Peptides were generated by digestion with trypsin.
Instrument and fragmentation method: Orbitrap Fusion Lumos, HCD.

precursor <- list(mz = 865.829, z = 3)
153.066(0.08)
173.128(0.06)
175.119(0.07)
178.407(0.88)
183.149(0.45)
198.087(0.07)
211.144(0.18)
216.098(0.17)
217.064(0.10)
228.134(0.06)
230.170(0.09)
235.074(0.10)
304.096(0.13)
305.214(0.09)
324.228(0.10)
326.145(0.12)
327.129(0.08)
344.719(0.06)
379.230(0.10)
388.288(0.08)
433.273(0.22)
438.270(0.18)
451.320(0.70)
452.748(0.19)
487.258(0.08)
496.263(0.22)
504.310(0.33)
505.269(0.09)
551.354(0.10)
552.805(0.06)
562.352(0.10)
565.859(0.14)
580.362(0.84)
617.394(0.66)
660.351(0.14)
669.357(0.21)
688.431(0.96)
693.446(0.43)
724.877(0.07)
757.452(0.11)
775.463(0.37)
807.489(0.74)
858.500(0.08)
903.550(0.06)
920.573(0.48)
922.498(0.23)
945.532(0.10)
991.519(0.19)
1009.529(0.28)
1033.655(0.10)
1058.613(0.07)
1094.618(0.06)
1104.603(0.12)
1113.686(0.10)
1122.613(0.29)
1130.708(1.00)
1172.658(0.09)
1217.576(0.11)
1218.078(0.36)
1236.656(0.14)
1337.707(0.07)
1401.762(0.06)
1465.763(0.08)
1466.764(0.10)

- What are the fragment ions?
  y1 +K(+304.21) at 451.320 | y2 +E at 580.362 | y3 +L at 693.446 | y4 +N at 807.489 | y5 +L at 920.573 | y6 +I at 1033.655 | y7 +P at 1130.708 | y7++ at 565.859 | b1 +(+304.21)-Q at 433.273 | b2 +A at 504.310 | b3 +L at 617.394 | b4 +A at 688.431 | b5 +S at 775.463 | b6 +M(+15.99) at 922.498 | b7 +S at 1009.529 | b8 +L at 1122.613 | b9 +N at 1236.656 | b10 +T at 1337.707 | b11 +Q at 1465.763 | y2-H2O at 562.352 | y5-NH3 at 903.550 | y7-NH3 at 1113.686 | b5-H2O at 757.452 | b6-CH4SO at 858.500 | b7-CH4SO at 945.532 | b7-H2O at 991.519 | b8-CH4SO at 1058.613 | b8-H2O at 1104.603 | b9-CH4SO at 1172.658 | b11-CH4SO at 1401.762 | a8 at 1094.618 | internal-PI-CO at 183.149 | internal-NT-H2O at 198.087 | internal-PI at 211.144 | internal-NT at 216.098 | internal-SM(+15.99)-H2O at 217.064 | internal-LN at 228.134 | internal-SM(+15.99) at 235.074 | internal-PIL at 324.228 | internal-PILN at 438.270 | internal-PILNL at 551.354 | tag ion at 305.214 | b11 iso1 at 1466.764

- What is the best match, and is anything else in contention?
  (+304.21)-QALASM(+15.99)SLNTQPILNLEK(+304.21)
Probability: 99%

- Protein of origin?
  MAP kinase-activating death domain protein (MADD, Q8WXG6), residues 430 to 447.

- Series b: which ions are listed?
  b1, b2, b3, b4, b5, b6, b7, b8, b9, b10 and b11.